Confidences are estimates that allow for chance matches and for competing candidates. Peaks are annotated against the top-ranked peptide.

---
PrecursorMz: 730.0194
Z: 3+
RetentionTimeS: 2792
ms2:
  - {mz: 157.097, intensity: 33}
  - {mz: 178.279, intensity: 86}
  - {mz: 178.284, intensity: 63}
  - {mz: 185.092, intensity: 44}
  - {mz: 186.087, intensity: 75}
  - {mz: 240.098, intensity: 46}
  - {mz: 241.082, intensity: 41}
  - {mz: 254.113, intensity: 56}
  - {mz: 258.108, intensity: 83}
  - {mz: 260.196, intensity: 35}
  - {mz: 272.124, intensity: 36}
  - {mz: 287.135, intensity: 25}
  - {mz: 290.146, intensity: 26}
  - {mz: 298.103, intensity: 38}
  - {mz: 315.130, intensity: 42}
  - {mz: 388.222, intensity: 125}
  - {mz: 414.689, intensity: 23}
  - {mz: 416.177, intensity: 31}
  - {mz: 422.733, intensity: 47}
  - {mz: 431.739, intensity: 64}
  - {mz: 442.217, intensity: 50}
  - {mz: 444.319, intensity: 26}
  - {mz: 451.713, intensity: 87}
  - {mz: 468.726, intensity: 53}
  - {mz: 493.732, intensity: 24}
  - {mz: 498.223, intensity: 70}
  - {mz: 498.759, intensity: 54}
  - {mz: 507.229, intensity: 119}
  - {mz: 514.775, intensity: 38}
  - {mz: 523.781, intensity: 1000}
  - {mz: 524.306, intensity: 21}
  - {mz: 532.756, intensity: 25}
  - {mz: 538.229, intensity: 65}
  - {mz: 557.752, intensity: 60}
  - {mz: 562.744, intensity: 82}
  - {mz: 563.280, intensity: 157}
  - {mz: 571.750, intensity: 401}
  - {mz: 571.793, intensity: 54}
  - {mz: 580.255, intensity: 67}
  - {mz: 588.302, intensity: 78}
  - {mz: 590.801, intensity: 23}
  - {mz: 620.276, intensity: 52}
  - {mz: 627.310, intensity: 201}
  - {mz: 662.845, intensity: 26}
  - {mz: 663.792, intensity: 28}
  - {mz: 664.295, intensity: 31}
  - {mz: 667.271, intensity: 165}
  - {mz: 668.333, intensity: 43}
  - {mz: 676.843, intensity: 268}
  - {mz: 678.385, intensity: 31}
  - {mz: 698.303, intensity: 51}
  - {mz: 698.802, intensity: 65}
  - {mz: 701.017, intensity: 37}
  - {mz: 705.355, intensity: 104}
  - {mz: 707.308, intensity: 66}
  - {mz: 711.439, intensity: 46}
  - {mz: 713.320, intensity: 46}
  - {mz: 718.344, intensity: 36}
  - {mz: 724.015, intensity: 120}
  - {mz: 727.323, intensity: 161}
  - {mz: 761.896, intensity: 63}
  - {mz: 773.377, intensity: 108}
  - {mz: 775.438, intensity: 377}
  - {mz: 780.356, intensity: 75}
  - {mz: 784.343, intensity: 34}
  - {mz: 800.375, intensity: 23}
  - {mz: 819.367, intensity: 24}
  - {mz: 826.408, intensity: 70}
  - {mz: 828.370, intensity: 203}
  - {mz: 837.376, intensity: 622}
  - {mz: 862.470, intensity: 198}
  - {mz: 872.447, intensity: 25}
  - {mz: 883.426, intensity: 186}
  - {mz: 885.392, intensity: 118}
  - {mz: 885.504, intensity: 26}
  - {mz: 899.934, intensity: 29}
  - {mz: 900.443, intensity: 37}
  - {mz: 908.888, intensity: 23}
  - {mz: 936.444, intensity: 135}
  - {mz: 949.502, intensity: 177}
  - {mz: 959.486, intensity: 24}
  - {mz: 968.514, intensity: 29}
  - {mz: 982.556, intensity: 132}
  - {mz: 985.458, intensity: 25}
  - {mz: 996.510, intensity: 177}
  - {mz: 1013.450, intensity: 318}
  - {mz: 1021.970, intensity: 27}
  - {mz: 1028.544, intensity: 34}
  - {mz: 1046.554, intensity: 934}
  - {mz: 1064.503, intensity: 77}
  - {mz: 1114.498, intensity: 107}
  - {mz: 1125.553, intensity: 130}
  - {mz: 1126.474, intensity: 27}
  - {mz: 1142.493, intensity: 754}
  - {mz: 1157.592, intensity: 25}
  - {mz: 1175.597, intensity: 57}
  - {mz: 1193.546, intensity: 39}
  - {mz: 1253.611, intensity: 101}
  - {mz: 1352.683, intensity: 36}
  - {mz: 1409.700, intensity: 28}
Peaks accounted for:
* 523.781 = y10²⁺
* 1046.554 = y10
* 1142.493 = b9
* 571.750 = b9²⁺
* 775.438 = y7
* 1013.450 = b8
* 828.370 = b6
* 862.470 = y8
* 949.502 = y9
* 727.323 = b5
* 982.556 = y10-CH4SO
* 388.222 = y7²⁺
* 724.015 = p-H2O³⁺
* 507.229 = b8²⁺
* 885.392 = b7
* 1114.498 = a9
* 258.108 = int(QE)
* 562.744 = b9-H2O²⁺
* 588.302 = y11²⁺
* 186.087 = int(GQ)
* 498.223 = b8-H2O²⁺
* 580.255 = b4
* 707.308 = b12²⁺
* 698.802 = b12-NH3²⁺
* 431.739 = y8²⁺
* 1175.597 = y11
* 254.113 = int(PSS-H2O)
* 620.276 = b10²⁺
* 698.303 = b12-H2O²⁺
* 422.733 = y8-H2O²⁺
* 711.439 = y7-CH4SO
* 240.098 = int(QE-H2O)
* 185.092 = int(PS)
* 315.130 = int(GQE)
* 514.775 = y10-H2O²⁺
* 272.124 = int(PSS)
* 260.196 = y2
* 1028.544 = y10-H2O
* 157.097 = int(PS-CO)
* 664.295 = b11²⁺+i
* 416.177 = int(TGQE)
* 678.385 = y6
* 663.792 = b11²⁺
* 444.319 = y4
* 885.504 = y9-CH4SO
* 1157.592 = y11-H2O
* 287.135 = int(TGQ)
* 985.458 = a8
* 800.375 = a6
* 414.689 = b6²⁺
Call: MREYFTGQEPSSPSM[Oxidation]ALLK [99%]
Modifications: oxidation on M15
Formula: C95H150N24O31S2
Calculated monoisotopic mass: 2187.0340 Da
Matched intensity: 63%
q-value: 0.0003
Source protein: Bacilliredoxin BrxA (brxA, P54170)
Residues: 93-111
Species: Bacillus subtilis
Neutral mass: 2187.036 Da

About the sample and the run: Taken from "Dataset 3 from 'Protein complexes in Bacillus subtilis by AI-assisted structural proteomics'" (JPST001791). The specimen is from Bacillus subtilis subsp. subtilis str. 168. Sample conditions: strain: 168; material: cells, soluble proteome; treatment: in-cell crosslinking with DSSO; extract: crosslinked peptides enriched by cation exchange and size exclusion chromatography. Digestion: trypsin. Acquisition instrument: Orbitrap Fusion Lumos.